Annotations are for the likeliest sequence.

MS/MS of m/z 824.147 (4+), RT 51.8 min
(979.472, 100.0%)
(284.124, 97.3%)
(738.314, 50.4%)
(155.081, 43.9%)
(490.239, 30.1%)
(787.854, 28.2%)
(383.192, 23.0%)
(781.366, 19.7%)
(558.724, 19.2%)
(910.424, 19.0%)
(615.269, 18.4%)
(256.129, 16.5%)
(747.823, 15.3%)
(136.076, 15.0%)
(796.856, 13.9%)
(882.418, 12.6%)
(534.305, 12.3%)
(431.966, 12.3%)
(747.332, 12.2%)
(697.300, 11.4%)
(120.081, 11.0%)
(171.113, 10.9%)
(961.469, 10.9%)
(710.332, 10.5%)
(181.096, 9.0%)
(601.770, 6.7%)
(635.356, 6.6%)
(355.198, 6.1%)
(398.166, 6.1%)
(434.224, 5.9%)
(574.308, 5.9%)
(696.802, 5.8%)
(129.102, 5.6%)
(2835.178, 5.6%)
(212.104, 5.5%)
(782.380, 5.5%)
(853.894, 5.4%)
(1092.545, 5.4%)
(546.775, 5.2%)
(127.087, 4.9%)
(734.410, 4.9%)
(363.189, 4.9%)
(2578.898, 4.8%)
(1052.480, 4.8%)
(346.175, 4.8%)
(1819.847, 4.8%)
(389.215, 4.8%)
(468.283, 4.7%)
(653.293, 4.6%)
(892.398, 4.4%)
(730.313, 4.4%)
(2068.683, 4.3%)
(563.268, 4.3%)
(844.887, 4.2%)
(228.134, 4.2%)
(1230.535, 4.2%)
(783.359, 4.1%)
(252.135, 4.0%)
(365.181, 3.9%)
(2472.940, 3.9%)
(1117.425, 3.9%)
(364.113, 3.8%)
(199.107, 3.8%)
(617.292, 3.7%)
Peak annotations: y3 (363.189) | y4 (434.224) | y5 (563.268) | y6 (710.332) | y7 (781.366) | y8 (882.418) | y9 (979.472) | y9^2 (490.239) | y10 (1092.545) | y10^2 (546.775) | b10^2 (558.724) | b11^2 (615.269) | b12^2 (696.802) | b13^2 (747.332) | b14^2 (796.856) | b16 (1819.847) | b16^2 (910.424) | y1-18 (129.102) | y9-18 (961.469) | b13-18^2 (738.314) | b14-18^2 (787.854) | b15-17^2 (844.887) | int PG-28 (127.087) | int PG (155.081) | int PT-28 (171.113) | int PT-18 (181.096) | int PT (199.107) | int NP (212.104) | int LN (228.134) | int PGE (284.124) | int PGEV (383.192) | int NPGE (398.166) | int PTAFEA (617.292) | Imm-F (120.081) | Imm-Y (136.076)
Peptide call: PSSSVM[Oxidation]NMHEIYTVLNPGEVLPTAFEASEK (toss-up); or PSSSVMNM[Oxidation]HEIYTVLNPGEVLPTAFEASEK (long shot)
Organism: Homo sapiens

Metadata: Species of origin: Homo sapiens. Proteins were subjected to digestion with trypsin. Ions fragmented via HCD.